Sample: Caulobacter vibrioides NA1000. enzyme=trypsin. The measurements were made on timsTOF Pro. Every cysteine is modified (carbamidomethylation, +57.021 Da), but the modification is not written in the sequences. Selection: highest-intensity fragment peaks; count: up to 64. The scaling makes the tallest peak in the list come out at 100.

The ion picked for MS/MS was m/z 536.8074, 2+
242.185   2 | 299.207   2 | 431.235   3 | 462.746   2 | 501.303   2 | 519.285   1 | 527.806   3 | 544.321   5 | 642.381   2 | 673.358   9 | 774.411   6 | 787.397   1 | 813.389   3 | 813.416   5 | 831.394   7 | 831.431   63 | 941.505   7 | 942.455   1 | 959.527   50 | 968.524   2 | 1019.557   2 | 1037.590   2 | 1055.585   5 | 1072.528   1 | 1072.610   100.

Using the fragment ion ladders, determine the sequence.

With a charge of 2+, the precursor at m/z 536.8074 amounts to 1071.600 Da as a neutral molecule.

Stepping through the y ions from the C-terminus, beginning from water plus a proton (19.018):
y(n) 431.235: +412.217 = residues left unassigned
y(n) 544.321: +113.086 = L/I
y(n) 673.358: +129.037 = E
y(n) 774.411: +101.053 = T
y(n) 831.431: +57.020 = G
y(n) 959.527: +128.096 = K
From the final y ion to the full peptide (MH+): 113.08 = L/I

b series, reading in from the N-terminus, initial value a proton (1.007):
b2 242.185: +241.178 = a gap that may be K + L/I (this step gives no order)
b3 299.207: +57.022 = G
b(n) 642.381: +343.174 = residues left unassigned
Last b ion to whole peptide (MH+, less water): 412.22 = residues left unassigned

These singly charged ions give only part of the sequence: LKGTEL<gap 412.217>. L is written for L/I.

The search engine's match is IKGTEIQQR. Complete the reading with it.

412.217 Da is QQR, whose residues add up to 412.218.
The whole peptide comes to 1071.604 Da, against 1071.600 measured.

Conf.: 99%
Peak annotations:
mz,ion
431.235,y3
544.321,y4
673.358,y5
774.411,y6
831.431,y7
959.527,y8
242.185,b2
299.207,b3
642.381,b6
813.416,y7-H2O
941.505,y8-H2O
527.806,precursor-H2O++
1072.610,precursor